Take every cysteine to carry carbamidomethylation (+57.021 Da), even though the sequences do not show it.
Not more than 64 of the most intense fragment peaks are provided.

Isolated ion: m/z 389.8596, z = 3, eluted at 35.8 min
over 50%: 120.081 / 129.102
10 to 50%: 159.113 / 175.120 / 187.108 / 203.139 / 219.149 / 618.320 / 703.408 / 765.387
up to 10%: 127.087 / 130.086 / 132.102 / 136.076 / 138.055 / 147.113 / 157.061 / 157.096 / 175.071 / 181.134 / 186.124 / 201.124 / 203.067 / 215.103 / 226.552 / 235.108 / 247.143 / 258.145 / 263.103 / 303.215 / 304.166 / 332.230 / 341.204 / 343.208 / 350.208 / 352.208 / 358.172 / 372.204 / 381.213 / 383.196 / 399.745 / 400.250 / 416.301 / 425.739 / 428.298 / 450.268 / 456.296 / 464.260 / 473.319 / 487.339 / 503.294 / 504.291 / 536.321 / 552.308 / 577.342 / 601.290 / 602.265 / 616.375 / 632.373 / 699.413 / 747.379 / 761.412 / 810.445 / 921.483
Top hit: SDDFSEALKR [98%]
Modified residues: none | Molecular formula: C49H78N14O19 | Calculated mass: 1166.5568 Da | Mass error: +0.2 ppm | Backbone bonds with an ion: 8 of 9 | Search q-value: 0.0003 | Protein match: Beta sliding clamp (dnaN, A0ABX5QS69) | Protein positions: 261-270 | Order taken from the database: S1-D2
Assigned peaks:
- 175.120: y1
- 303.215: y2
- 416.301: y3
- 487.339: y4
- 616.375: y5
- 703.408: y6
- 352.208: y6++
- 425.739: y7++
- 203.067: b2
- 343.208: y6-H2O++
- 175.071: a2
- 120.081: imm F

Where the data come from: Taxonomy: Fervidobacterium changbaicum. The sample: strain: CBS-1; genome: CP026721. The digestion used trypsin. The instrument was Orbitrap Exploris 480.